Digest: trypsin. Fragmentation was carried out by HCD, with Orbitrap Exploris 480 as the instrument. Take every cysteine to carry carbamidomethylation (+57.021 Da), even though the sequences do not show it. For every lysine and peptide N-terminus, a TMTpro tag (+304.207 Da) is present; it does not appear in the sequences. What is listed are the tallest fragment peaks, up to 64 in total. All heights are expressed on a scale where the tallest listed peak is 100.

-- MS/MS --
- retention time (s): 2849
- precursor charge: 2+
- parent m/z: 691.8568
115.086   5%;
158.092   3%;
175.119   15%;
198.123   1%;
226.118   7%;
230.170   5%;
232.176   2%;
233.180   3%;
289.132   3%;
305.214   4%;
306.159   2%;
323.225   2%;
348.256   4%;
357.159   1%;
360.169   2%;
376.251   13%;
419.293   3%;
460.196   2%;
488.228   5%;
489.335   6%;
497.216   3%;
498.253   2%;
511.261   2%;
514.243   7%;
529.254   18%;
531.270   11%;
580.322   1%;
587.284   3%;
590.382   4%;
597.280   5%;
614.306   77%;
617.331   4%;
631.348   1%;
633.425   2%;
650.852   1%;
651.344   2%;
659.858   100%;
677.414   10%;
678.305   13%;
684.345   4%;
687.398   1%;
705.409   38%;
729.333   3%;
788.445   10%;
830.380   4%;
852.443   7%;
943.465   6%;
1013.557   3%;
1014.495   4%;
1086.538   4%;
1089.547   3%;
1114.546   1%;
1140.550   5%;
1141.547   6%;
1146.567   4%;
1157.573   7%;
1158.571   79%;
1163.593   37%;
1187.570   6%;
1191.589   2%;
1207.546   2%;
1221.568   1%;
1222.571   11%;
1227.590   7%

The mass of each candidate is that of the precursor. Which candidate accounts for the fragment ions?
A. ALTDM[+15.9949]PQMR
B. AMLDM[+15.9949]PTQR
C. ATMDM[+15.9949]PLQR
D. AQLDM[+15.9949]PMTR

ALTDM[+15.9949]PQMR, candidate A.

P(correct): 99%
What each peak is:
  175.119 y1
  306.159 y2
  531.270 y4
  678.305 y5
  376.251 b1
  489.335 b2
  590.382 b3
  705.409 b4
  852.443 b5
  158.092 y1-NH3
  289.132 y2-NH3
  514.243 y4-NH3
  614.306 y5-CH4SO
  729.333 y6-CH4SO
  830.380 y7-CH4SO
  943.465 y8-CH4SO
  687.398 b4-H2O
  788.445 b5-CH4SO
  1013.557 b7-CH4SO
  348.256 a1
  677.414 a4
  659.858 p-CH4SO^2+
  357.159 int(PQM)
  305.214 intact tag